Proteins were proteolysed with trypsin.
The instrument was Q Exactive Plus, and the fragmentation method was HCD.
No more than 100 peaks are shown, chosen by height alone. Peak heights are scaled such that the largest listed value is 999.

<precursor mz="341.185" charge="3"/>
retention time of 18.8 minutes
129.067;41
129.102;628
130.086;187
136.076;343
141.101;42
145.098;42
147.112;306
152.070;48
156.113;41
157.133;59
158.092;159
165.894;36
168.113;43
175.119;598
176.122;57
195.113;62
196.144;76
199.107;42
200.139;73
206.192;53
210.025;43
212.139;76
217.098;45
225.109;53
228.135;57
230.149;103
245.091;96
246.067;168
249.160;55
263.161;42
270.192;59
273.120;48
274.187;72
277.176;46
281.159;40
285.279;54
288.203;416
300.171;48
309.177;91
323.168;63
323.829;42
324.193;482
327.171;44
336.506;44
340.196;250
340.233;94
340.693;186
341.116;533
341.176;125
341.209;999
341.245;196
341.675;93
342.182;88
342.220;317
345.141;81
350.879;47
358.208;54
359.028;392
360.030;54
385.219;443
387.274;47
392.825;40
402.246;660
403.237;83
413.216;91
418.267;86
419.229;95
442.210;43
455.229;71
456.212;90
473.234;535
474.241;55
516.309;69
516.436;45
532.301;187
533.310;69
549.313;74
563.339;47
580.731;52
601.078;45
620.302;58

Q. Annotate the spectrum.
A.
402.25: y3
175.12: y1
473.23: b4
385.22: y3-17
288.20: y2
158.09: y1-17
230.15: b2
456.21: b4-17
345.14: internal TQD
212.14: b2-18
549.31: y4
455.23: b4-18
270.19: y2-18
620.30: b5
176.12: y1 13C
474.24: b4 13C
358.21: b3

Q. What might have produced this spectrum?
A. KTQDFNLR (0.99)

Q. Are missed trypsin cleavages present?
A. No cut occurred after K1, so the count is 1.

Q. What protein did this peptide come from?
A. Protein psiK (psiK, Q54DV5), residues 25 to 32.

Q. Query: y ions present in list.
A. y1, y2, y3 and y4.

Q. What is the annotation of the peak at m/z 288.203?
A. At m/z 288.203: y2, corresponding to the last 2 residues (LR), charge 1+.